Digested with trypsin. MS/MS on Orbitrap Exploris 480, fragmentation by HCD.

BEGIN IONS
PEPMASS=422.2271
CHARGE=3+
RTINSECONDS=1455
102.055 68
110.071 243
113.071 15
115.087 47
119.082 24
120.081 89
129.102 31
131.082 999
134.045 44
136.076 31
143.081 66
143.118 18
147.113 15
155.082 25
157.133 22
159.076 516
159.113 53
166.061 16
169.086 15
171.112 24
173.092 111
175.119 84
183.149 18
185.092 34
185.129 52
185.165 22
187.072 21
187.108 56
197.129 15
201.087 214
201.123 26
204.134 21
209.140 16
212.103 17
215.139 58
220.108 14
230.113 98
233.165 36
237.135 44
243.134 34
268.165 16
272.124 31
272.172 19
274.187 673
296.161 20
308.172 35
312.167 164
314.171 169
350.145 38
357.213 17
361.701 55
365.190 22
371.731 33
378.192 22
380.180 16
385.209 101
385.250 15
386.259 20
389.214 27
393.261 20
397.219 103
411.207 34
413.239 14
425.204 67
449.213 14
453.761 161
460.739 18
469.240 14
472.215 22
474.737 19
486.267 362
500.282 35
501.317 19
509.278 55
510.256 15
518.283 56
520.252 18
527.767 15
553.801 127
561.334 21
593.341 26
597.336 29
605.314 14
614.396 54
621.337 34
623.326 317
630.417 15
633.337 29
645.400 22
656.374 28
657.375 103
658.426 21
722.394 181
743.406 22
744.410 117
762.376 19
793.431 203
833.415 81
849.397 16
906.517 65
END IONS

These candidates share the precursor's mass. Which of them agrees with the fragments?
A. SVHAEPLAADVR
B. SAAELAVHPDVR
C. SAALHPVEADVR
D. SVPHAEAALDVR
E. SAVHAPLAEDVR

Selected: B, SAAELAVHPDVR.

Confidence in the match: confident, 99%
What each peak is: a2 131.082 | y2 274.187 | b2 159.076 | y4 486.267 | y5 623.326 | immonium H 110.071 | int. AE 201.087 | y7 793.431 | y6 722.394 | int. AEL 314.171 | y5(2+) 312.167 | y8(2+) 453.761 | y10(2+) 553.801 | int. AE-CO 173.092 | y7(2+) 397.219 | int. AAEL 385.209 | b3 230.113 | y1 175.119 | immonium E 102.055 | int. AA 143.081 | y8 906.517 | int. EL-CO 215.139 | y9(2+) 518.283 | y9-H2O(2+) 509.278 | y6(2+) 361.701 | int. LA 185.129 | int. AA-CO 115.087 | int. VH 237.135 | int. HPD 350.145 | int. AVH 308.172 | int. EL 243.134 | int. AAE 272.124 | y3 389.214 | int. AV 171.112 | int. LA-CO 157.133 | int. AEL-H2O 296.161 | int. AV-CO 143.118 | b3-H2O 212.103 | int. VH-CO 209.140 | int. VHPD 449.213 | y5-H2O 605.314 | int. ELAV 413.239 | y4-NH3 469.240